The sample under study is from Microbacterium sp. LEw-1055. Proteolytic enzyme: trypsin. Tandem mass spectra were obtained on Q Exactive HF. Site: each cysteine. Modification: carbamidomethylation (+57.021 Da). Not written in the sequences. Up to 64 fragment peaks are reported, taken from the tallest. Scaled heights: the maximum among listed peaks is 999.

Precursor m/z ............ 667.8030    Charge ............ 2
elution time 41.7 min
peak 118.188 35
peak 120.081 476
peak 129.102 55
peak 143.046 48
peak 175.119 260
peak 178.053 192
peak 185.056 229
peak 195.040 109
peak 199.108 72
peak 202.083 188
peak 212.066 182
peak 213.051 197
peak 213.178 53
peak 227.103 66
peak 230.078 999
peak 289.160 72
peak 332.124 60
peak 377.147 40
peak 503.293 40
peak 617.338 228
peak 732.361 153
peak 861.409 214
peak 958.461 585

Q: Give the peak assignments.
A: 120.081 -> immonium F | 175.119 -> y1 | 199.108 -> internal-PE-CO | 202.083 -> a2 | 212.066 -> b2-H2O | 213.051 -> b2-NH3 | 227.103 -> internal-PE | 230.078 -> b2 | 289.160 -> y2 | 377.147 -> b3 | 503.293 -> y4 | 617.338 -> y5 | 732.361 -> y6 | 861.409 -> y7 | 958.461 -> y8

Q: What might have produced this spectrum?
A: DNFPEDNTINR
ID confidence: 0.99

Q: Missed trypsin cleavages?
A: No missed sites.

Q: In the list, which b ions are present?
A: b2 and b3.

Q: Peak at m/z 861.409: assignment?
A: Ion: y7. m/z: 861.409. Corresponds to the last 7 residues (EDNTINR), charge 1+.

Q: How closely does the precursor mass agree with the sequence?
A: The expected m/z is 667.8022, making the error +1.2 ppm.